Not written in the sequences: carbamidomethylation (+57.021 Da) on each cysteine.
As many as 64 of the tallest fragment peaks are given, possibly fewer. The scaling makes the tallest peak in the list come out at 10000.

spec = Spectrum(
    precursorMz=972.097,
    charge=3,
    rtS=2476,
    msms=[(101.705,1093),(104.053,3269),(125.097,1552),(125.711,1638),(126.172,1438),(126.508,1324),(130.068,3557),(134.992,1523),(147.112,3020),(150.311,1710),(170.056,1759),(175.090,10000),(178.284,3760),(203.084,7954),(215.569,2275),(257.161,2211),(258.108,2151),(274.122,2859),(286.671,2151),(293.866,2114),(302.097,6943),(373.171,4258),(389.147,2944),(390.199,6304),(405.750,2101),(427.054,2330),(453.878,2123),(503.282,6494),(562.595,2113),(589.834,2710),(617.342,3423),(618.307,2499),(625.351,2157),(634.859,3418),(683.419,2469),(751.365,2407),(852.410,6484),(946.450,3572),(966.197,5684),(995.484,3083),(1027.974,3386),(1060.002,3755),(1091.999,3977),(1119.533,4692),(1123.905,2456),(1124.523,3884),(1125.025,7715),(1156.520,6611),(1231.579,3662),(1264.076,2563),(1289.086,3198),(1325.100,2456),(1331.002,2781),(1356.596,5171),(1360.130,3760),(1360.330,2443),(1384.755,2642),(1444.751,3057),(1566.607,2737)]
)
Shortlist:
1) MAADDVEEYM[Oxidation]IERPEPEFQDLNEK | 0.90
Explained intensity: 50%
Cleavages seen: 11 of 23
From protein: Programmed cell death protein 10 (PDCD10, Q9BUL8)
Observed mass: 2913.269 Da
Peak assignments: 147.11 = y1; 390.20 = y3; 503.28 = y4; 618.31 = y5; 1119.53 = y9; 751.37 = y12²⁺; 1092.00 = y17²⁺; 1156.52 = y18²⁺; 1356.60 = y22²⁺; 203.08 = b2; 274.12 = b3; 389.15 = b4; 130.07 = y2-NH3²⁺; 373.17 = y3-NH3; 1060.00 = y17-CH4SO²⁺; 1124.52 = y18-CH4SO²⁺; 175.09 = a2; 258.11 = AAD internal; 302.10 = ADD internal; 104.05 = imm M; 1125.03 = y18-CH4SO²⁺ isotope

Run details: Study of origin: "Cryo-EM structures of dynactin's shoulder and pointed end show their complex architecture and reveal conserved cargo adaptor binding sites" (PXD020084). The sample analysed here came from Homo sapiens. Experimental condition: run type: fraction series; material: purified dynactin complex from brain; treatment: BS3 crosslinking; dose: 1.5 mM BS3; time: 2 hours crosslinking at 4 °C; extract: peptide size exclusion crosslink enrichment; fraction: SEC fraction 10. Digestion enzyme: trypsin. Note that the instrument was Orbitrap Fusion Lumos.